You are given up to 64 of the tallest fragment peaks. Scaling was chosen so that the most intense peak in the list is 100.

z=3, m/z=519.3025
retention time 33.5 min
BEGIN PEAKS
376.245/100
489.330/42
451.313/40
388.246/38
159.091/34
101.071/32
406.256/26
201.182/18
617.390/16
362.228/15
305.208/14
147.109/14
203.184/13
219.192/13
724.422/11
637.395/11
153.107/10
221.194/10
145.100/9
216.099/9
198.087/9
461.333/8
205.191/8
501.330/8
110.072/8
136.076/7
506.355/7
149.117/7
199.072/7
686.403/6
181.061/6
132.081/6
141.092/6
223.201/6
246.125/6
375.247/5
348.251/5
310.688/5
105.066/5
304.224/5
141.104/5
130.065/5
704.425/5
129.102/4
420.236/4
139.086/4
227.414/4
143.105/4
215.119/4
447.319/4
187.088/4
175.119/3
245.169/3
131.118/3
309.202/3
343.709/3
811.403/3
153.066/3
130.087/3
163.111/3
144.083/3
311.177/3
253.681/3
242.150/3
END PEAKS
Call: [iTRAQ8plex]-ALQSQSWK[iTRAQ8plex]
Posterior probability: 99%
Alternatives: none found
Formula: C56[13C]14H114N18[15N]2O19
Calculated mass: 1554.8980 Da
Error: -7.9 ppm
Intensity explained: 48%
Bonds covered: 7 of 7
Fragment annotation:
* 101.071 = imm. Q
* 159.091 = imm. W
* 242.150 = internal LQ
* 305.208 = cleaved tag
* 310.688 = y2-NH3²⁺
* 348.251 = a1
* 376.245 = b1
* 451.313 = y1
* 461.333 = a2
* 489.330 = b2
* 617.390 = b3
* 637.395 = y2
* 686.403 = b4-H2O
* 704.425 = b4
* 724.422 = y3

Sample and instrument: Derived from Capra hircus. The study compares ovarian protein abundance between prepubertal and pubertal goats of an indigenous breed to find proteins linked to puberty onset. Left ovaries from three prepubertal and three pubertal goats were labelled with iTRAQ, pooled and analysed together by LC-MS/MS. Experimental condition: strain: Anhui white goat; material: ovary; itraq mix: prepubertal and pubertal ovaries. The enzyme used for digestion was trypsin. Spectrometer: Q Exactive HF.